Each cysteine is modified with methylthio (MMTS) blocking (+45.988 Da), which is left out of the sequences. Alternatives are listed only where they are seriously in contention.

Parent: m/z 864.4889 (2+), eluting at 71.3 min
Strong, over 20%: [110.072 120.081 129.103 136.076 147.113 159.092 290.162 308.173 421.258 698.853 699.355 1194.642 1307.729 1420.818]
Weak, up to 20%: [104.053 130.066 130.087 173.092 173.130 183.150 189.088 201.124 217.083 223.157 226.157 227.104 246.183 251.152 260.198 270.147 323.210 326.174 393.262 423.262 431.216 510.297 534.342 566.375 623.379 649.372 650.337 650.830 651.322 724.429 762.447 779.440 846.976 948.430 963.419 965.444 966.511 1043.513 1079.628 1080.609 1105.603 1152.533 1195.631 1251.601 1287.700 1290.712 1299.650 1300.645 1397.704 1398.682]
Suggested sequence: GIHIIDLNQTLSYLK
Match confidence: high, 99%
Modifications: none
Chemical formula: C79H130N20O23
Calculated mass: 1726.9618 Da
Intensity explained: 57%
Bond coverage: 12 of 14
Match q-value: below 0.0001
Protein: Small ribosomal subunit protein uS2m (MRP4, P32902)
Location: 216-230
Taxon: Saccharomyces cerevisiae
Neutral mass: 1726.963 Da
Residues the ladder does not order: G1-I2, N8-Q9
Explained peaks:
147.113  y1
260.198  y2
423.262  y3
510.297  y4
623.379  y5
724.429  y6
1194.642  y10
1307.729  y11
1420.818  y12
779.440  y13(2+)
308.173  b3
421.258  b4
534.342  b5
649.372  b6
762.447  b7
1105.603  b10
129.103  y1-H2O
130.087  y1-NH3
1290.712  y11-NH3
290.162  b3-H2O
393.262  a4
173.130  internal-LS-CO
201.124  internal-LS
223.157  internal-IH-CO
251.152  internal-IH
110.072  immonium H
136.076  immonium Y

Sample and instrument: Organism: Saccharomyces cerevisiae. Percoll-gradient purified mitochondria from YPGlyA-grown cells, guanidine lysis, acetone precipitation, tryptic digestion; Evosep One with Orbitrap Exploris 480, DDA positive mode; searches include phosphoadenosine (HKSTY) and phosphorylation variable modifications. Sample details: material: mitochondria; method: Orbitrap Exploris 480, DDA positive mode. Proteins were proteolysed with trypsin.